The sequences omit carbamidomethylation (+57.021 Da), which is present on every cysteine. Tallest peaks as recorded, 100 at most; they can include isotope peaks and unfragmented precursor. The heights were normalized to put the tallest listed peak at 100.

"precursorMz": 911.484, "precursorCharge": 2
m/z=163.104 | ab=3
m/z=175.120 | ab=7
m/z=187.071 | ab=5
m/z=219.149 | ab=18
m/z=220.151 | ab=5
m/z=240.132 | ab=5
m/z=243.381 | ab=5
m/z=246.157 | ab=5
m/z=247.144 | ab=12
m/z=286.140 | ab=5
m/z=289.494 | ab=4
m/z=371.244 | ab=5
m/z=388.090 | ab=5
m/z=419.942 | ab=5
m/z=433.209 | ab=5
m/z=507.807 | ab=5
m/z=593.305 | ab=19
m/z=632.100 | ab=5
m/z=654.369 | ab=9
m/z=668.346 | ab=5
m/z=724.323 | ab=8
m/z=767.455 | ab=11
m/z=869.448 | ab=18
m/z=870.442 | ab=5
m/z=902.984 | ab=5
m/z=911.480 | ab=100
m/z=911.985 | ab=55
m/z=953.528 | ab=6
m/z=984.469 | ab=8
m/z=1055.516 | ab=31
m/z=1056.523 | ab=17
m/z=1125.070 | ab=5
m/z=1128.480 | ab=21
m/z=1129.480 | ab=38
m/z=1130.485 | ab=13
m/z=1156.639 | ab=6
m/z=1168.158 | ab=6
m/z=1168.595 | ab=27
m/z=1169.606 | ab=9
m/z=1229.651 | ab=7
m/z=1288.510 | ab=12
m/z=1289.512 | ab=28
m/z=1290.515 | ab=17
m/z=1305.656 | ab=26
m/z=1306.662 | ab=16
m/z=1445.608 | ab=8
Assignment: KLFQHIADYLPSYAR
How sure: 99%
Modified residues: none
Chemical formula: C86H128N22O22
Theoretical neutral mass: 1820.9574 Da
Cleavages seen: 8 of 14
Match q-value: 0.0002
From protein: Long-chain fatty acid transport protein 2 (SLC27A2, O14975)
Protein's organism: Homo sapiens
Order taken from the database: K1-Q4, Y9-L10, P11-Y13
Interpreted peaks: 175.120 y1 | 246.157 y2 | 593.305 y5 | 869.448 y7 | 984.469 y8 | 1055.516 y9 | 1168.595 y10 | 1305.656 y11 | 654.369 b5 | 767.455 b6 | 953.528 b8 | 1229.651 b10 | 371.244 b3-H2O | 902.984 p-NH3(2+) | 911.480 p(2+) | 187.071 internal AD | 911.985 p(2+) 13C | 1056.523 y9 13C | 1169.606 y10 13C | 1306.662 y11 13C

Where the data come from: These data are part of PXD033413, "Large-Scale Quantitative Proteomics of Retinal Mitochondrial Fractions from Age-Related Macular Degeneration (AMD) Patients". In terms of species, the sample is from Homo sapiens. Cleaved with trypsin. Instrument | Orbitrap Fusion Lumos.